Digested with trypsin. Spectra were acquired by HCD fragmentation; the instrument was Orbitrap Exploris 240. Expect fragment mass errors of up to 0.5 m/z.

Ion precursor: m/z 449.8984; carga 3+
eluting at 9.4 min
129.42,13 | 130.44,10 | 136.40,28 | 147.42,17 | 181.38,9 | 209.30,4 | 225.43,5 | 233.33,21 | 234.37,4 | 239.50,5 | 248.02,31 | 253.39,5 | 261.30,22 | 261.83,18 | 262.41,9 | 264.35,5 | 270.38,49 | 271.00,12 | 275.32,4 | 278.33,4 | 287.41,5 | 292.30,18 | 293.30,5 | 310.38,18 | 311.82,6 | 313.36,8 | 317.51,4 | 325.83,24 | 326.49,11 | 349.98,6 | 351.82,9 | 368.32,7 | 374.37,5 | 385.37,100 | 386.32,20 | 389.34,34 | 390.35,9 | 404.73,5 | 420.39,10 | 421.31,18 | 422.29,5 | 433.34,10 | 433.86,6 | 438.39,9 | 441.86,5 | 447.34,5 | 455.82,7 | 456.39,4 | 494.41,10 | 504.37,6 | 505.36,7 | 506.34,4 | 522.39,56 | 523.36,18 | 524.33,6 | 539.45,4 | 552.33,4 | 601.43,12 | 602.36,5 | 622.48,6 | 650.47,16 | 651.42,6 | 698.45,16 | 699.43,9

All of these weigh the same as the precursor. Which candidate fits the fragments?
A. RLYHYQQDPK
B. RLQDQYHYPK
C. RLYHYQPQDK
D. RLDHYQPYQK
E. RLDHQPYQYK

Best fit: E
Tally of matched b and y ions: 7 for A, 5 for B, 8 for C, 10 for D and 15 for E.

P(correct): 0.99
Peaks accounted for: [(310.38, "y2"), (438.39, "y3"), (601.43, "y4"), (698.45, "y5"), (349.98, "y5++"), (270.38, "b2"), (385.37, "b3"), (522.39, "b4"), (261.83, "b4++"), (650.47, "b5"), (325.83, "b5++"), (374.37, "b6++"), (455.82, "b7++"), (292.30, "y2-H2O"), (420.39, "y3-H2O"), (421.31, "y3-NH3"), (368.32, "b3-NH3"), (504.37, "b4-H2O"), (505.36, "b4-NH3"), (494.41, "a4"), (386.32, "b3 M+1"), (422.29, "y3-NH3 M+1"), (523.36, "b4 M+1"), (602.36, "y4 M+1"), (651.42, "b5 M+1"), (699.43, "y5 M+1")]